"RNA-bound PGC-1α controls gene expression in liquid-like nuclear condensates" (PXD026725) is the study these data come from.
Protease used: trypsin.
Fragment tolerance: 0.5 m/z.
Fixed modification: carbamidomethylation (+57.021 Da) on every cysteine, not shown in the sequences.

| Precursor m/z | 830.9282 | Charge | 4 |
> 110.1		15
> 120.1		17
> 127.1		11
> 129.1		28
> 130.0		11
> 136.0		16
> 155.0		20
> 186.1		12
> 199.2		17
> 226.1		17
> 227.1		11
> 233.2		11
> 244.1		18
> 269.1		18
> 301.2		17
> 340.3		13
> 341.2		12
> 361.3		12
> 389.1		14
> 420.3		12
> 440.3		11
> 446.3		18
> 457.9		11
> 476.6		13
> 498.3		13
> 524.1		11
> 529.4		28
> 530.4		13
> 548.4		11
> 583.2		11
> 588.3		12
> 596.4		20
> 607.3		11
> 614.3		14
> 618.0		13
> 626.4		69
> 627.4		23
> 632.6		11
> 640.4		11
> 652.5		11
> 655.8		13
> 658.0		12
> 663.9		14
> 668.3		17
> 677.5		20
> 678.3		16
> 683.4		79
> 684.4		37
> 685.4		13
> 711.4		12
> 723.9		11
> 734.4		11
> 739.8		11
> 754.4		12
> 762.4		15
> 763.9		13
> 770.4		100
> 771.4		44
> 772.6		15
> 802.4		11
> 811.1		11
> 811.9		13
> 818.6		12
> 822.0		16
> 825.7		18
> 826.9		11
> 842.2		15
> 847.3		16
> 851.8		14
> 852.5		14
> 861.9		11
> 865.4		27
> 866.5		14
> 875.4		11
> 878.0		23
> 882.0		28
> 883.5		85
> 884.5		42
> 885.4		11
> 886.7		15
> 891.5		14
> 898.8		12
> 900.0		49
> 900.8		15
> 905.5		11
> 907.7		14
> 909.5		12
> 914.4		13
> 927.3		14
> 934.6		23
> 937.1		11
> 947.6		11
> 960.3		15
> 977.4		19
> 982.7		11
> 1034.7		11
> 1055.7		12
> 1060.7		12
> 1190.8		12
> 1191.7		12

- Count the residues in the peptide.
  34 residues in total.

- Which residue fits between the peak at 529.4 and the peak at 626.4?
  They sit 97.0 apart, and that matches proline (P) (residue mass 97.1).

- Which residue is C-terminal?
  Lysine, K.

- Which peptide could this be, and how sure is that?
  - LFQGPPPGAPPTHPQLYPGNASGGVLSGPPMGPK (confidence 99%)

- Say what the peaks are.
  770.4 y8, 883.5 y9, 683.4 y7, 626.4 y6, 900.0 y19^2 or b17^2, 771.4 y8 iso1, 884.5 y9 iso1, 684.4 y7 iso1, 529.4 y5, 865.4 b9 or y9-H2O, 934.6 a10, 627.4 y6 iso1, 244.1 y2, 446.3 b4, 120.1 imm. F, 301.2 y3, 136.0 imm. Y, 110.1 imm. H, 530.4 y5 iso1, 818.6 b16^2, 361.3 a3, 640.4 b6, 982.7 y10

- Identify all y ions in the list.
  y2, y3, y5, y6, y7, y8, y9 and y10.

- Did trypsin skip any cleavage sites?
  It has none.

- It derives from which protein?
  Atrophin-1 (Atn1, O35126), residues 205 to 238.

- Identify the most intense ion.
  The ion y8 accounts for m/z 770.4: the last 8 residues (SGPPMGPK), charge 1+.